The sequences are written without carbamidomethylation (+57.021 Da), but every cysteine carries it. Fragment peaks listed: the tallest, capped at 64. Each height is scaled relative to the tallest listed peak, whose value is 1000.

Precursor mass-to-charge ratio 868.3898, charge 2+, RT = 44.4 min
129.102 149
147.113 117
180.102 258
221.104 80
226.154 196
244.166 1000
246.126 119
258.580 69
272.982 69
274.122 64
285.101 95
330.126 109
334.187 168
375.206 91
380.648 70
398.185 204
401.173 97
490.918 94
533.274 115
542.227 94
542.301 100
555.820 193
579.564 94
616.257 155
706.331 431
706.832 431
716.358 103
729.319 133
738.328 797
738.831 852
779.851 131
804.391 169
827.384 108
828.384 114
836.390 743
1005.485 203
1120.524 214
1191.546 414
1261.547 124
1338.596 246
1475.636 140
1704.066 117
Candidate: LM(+15.99)HM(+15.99)ADTIEEGTMPK (high)
Modifications: oxidation on M2 and oxidation on M4; Molecular formula: C71H118N18O26S3; Monoisotopic mass: 1734.7627 Da; Error: +1.4 ppm; Cleavages seen: 9 of 14; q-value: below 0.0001; From protein: Guanine nucleotide-binding protein G(t) subunit alpha-1 (Gnat1, P20612); Location: 103-117; Order not fixed by the main ion series: L1-M2, T7-E10, G11-T12
Interpreted peaks:
| m/z | ion |
|---|---|
| 147.113 | y1 |
| 244.166 | y2 |
| 375.206 | y3 |
| 533.274 | y5 |
| 1005.485 | y9 |
| 1120.524 | y10 |
| 1191.546 | y11 |
| 1338.596 | y12 |
| 1475.636 | y13 |
| 738.328 | y13^2 |
| 398.185 | b3 |
| 616.257 | b5 |
| 129.102 | y1-H2O |
| 226.154 | y2-H2O |
| 706.331 | y13-CH4SO^2 |
| 729.319 | y13-H2O^2 |
| 334.187 | b3-CH4SO |
| 836.390 | precursor-CH4SO^2 |
| 285.101 | int(M(+15.99)H) |
| 706.832 | y13-CH4SO^2 13C |
| 738.831 | y13^2 13C |

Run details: Material from Mus musculus was analysed. The sample: material: retina; genotype: wild type; health: healthy; time: postnatal day 38; setting: dark rearing to postnatal day 28, then cyclic light rearing for 9 days; sex: female. Cleaved with trypsin. Tandem mass spectra were obtained on Q Exactive by means of HCD fragmentation.